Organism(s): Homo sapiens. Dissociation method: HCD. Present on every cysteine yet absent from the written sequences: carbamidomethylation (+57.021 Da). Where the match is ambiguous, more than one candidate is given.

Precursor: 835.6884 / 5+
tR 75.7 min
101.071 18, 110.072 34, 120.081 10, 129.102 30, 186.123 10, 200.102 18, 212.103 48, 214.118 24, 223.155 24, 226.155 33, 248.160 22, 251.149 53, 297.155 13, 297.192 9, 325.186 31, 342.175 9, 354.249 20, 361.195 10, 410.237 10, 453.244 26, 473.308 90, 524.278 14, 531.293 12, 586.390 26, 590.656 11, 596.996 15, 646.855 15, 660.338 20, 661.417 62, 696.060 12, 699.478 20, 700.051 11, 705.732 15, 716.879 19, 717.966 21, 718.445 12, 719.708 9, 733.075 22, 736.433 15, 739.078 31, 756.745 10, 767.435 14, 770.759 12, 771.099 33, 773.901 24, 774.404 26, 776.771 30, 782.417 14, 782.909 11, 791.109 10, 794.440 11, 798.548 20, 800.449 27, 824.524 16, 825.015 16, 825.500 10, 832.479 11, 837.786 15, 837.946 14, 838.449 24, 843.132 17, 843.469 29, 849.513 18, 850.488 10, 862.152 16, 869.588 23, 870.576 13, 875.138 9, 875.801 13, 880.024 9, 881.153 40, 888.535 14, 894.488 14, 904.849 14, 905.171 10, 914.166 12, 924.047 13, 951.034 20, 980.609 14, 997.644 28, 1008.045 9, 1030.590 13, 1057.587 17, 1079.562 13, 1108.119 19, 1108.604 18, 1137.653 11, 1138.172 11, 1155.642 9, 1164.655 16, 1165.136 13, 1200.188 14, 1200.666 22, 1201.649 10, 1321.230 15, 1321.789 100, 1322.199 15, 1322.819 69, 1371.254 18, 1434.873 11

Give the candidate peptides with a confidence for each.
HLQLAIRNDEELNKLLGGVTIAQGGVLPNIQAVLLPKKT
Posterior probability: 99%
Runners-up: n/a

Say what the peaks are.
* 101.07 = imm. Q
* 110.07 = imm. H
* 200.10 = internal AQ
* 212.10 = internal PN
* 214.12 = internal GGV
* 223.16 = a2
* 226.16 = internal PK
* 248.16 = y2
* 251.15 = b2
* 325.19 = internal LPN
* 342.18 = internal QGGV
* 354.25 = internal PKK
* 361.20 = b3-H2O
* 453.24 = internal PNIQ
* 473.31 = y4
* 524.28 = internal PNIQA
* 531.29 = b9^2
* 586.39 = y5
* 660.34 = b11^2
* 661.42 = y12^2
* 699.48 = y6
* 716.88 = b12^2
* 717.97 = y13^2
* 739.08 = b20^3
* 773.90 = b13^2
* 774.40 = b13^2 M+1
* 776.77 = b21^3
* 798.55 = y7
* 800.45 = b22^3
* 824.52 = y16^2
* 837.95 = b14^2
* 838.45 = b14^2 M+1
* 843.13 = b23^3
* 843.47 = b23^3 M+1
* 862.15 = b24^3
* 869.59 = y8
* 880.02 = y17-NH3^2
* 881.15 = b25^3
* 888.54 = y17^2
* 894.49 = b15^2
* 914.17 = b26^3
* 924.05 = y18^2
* 951.03 = b16^2
* 980.61 = y19^2
* 997.64 = y9
* 1008.05 = b18^2
* 1057.59 = b19^2
* 1108.12 = b20^2
* 1155.64 = b21-H2O^2
* 1164.66 = b21^2
* 1200.19 = b22^2
* 1321.23 = b25^2

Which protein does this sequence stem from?
Histone H2A type 1-A (H2AC1, Q96QV6), residues 83 to 121; number of other genes with the same peptide: 1.